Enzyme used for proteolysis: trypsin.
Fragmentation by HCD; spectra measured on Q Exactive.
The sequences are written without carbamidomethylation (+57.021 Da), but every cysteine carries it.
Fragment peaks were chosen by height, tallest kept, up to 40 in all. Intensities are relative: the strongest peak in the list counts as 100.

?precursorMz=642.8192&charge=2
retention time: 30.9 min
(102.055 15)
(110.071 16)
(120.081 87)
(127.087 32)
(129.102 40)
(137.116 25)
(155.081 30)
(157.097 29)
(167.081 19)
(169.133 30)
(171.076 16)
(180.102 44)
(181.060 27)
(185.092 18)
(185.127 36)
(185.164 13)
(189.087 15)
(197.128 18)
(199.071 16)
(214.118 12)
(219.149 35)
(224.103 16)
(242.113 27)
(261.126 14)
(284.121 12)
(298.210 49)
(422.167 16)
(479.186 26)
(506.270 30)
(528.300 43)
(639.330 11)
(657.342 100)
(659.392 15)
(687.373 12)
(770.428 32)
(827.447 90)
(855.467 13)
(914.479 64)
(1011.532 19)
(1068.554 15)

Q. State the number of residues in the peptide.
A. 12 residues long.

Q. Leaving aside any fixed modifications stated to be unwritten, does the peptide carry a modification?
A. Yes. To be listed: a heavy SILAC label on R12.

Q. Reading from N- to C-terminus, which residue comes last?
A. It is arginine (R).

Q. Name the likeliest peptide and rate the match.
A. ESGPSGIETELR(+10.01) (0.99)

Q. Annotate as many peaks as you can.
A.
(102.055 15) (a1)
(110.071 16) (?)
(120.081 87) (?)
(127.087 32) (internal-GP-CO)
(129.102 40) (?)
(137.116 25) (?)
(155.081 30) (internal-GP)
(157.097 29) (internal-PS-CO)
(167.081 19) (internal-PS-H2O)
(169.133 30) (?)
(171.076 16) (?)
(180.102 44) (?)
(181.060 27) (?)
(185.092 18) (internal-PS)
(185.127 36) (y1)
(185.164 13) (?)
(189.087 15) (a2)
(197.128 18) (?)
(199.071 16) (b2-H2O)
(214.118 12) (?)
(219.149 35) (?)
(224.103 16) (internal-SGP-H2O)
(242.113 27) (internal-SGP)
(261.126 14) (?)
(284.121 12) (?)
(298.210 49) (y2)
(422.167 16) (?)
(479.186 26) (?)
(506.270 30) (y9++)
(528.300 43) (y4)
(639.330 11) (y5-H2O)
(657.342 100) (y5)
(659.392 15) (?)
(687.373 12) (?)
(770.428 32) (y6)
(827.447 90) (y7)
(855.467 13) (?)
(914.479 64) (y8)
(1011.532 19) (y9)
(1068.554 15) (y10)

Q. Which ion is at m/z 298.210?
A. The peak at m/z 298.210 is assigned to y2, which represents the last 2 residues (LR), charge 1+.

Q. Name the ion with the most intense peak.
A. m/z 657.342 is assigned as y5, that is, the last 5 residues (ETELR), charge 1+.

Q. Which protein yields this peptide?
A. WD repeat-containing protein 36 (WDR36, Q8NI36), residues 793 to 804.

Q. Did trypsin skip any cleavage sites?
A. Missed sites: 0.